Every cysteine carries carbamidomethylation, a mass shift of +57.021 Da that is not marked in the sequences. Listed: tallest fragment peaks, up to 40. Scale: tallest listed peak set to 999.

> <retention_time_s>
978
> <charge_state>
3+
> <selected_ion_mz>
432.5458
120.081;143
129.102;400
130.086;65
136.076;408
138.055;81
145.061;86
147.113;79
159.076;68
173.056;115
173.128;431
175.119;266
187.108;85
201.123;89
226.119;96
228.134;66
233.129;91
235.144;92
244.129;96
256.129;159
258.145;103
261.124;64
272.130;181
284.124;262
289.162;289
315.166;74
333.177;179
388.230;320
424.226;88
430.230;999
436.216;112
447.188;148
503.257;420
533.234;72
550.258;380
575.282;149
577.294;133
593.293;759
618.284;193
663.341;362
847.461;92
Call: KIYGDTDDVNR
Confidence: 0.99
Modified residues: none; Mass error: +0.2 ppm; Cleavages seen: 6 of 10; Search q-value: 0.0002; Precursor neutral mass: 1294.616 Da
Peak assignments: 503.257 (y4), 136.076 (immonium Y), 388.230 (y3), 289.162 (y2), 175.119 (y1), 618.284 (y5), 577.294 (b5)

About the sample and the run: Material from Lathyrus oleraceus was analysed. Experimental condition: material: chloroplast membrane fraction; extract: sucrose gradient membrane fraction, in-gel tryptic digest. Digestion enzyme: trypsin. Mass spectrometer: Orbitrap Eclipse.